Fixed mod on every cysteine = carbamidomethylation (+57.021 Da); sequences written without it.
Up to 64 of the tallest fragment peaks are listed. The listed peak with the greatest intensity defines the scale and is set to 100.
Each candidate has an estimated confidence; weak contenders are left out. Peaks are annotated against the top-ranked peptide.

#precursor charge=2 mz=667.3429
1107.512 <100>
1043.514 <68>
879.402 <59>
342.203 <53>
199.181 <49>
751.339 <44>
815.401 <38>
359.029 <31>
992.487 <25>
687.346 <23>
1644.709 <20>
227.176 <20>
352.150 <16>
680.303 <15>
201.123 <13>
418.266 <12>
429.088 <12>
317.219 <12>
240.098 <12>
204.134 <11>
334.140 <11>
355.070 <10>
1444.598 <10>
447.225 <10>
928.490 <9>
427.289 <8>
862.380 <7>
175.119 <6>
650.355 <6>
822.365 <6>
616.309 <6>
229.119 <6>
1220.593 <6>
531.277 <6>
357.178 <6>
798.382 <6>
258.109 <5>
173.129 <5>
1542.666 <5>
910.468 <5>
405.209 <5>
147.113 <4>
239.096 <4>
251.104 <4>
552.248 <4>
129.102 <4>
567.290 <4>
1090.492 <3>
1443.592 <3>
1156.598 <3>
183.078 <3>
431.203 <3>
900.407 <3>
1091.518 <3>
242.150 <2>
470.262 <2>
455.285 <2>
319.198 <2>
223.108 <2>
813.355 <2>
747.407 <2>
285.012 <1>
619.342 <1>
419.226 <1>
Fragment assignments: y1 +R 175.119 | y3 +TE 405.209 | y4 +M(+15.99) 552.248 | y5 +Q 680.303 | y6 +A 751.339 | y7 +Q 879.402 | y8 +I 992.487 | y9 +D 1107.512 | y10 +I 1220.593 | b2 +II 227.176 | b3 +D 342.203 | b4 +I 455.285 | y5-CH4SO 616.309 | y6-CH4SO 687.346 | y7-CH4SO 815.401 | y7-NH3 862.380 | y7-H2O(2+) 431.203 | y8-CH4SO 928.490 | y9-CH4SO 1043.514 | y9-NH3 1090.492 | y10-CH4SO 1156.598 | a2 199.181 | a4 427.289 | int(ID-CO) 201.123 | int(ID) 229.119 | int(IQ) 242.150 | int(DIQ) 357.178 | int(IDIQ) 470.262
Assignment: IIDIQAQM(+15.99)TER (secure, 99%)
Precursor error: +0.4 ppm; Share of listed intensity explained: 70%; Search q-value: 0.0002; Organism: Trichoplusia ni

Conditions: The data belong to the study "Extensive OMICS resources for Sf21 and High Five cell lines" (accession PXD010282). Species in the dataset: Spodoptera frugiperda and Trichoplusia ni. Experimental condition: strain: High Five; material: cells; extract: tryptic peptides, high pH reversed-phase prefractionated; method: MaxQuant Andromeda peak list, HCD FTMS. Peptides were generated by digestion with trypsin. Processing: isotope clusters collapsed and converted to charge 1; other peaks left as measured.